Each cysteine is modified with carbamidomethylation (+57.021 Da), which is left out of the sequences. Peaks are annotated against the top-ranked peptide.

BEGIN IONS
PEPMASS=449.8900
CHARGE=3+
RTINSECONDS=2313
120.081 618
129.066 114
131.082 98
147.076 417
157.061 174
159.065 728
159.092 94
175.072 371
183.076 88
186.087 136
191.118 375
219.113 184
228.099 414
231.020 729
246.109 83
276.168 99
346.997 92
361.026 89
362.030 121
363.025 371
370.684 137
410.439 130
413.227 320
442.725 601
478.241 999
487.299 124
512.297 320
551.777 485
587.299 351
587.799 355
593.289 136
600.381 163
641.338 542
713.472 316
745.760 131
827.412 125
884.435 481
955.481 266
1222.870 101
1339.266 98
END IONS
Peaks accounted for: Imm-F = 120.081 | internal AG = 129.066 | a(2) = 147.076 | b(2)-18 = 157.061 | Imm-W = 159.092 | b(2) = 175.072 | internal AF-28 = 191.118 | internal AF = 219.113 | b(3)-18 = 228.099 | b(3) = 246.109 | y(2) = 276.168 | y(3) = 413.227 | y(7)^2+ = 442.725 | y(8)^2+ = 478.241 | y(4) = 512.297 | y(9)^2+ = 551.777 | y(10)^2+ = 587.299 | y(10)^2+ 13C = 587.799 | y(5) = 641.338 | y(6) = 827.412 | y(7) = 884.435 | y(8) = 955.481
Likeliest peptide: SSAFAGWEVHTR
Estimated probability: 99%
Alternative assignments: none
Modifications: none; Formula: C60H86N18O18; Precursor error: +8.5 ppm; Explained intensity: 67%; Protein match: Zinc finger CCCH-type with G patch domain-containing protein (ZGPAT, Q8N5A5); Position in protein: 323-334; Protein's organism: Homo sapiens; Observed mass: 1346.648 Da

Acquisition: Organism of origin: Homo sapiens. Fragmentation was done with HCD.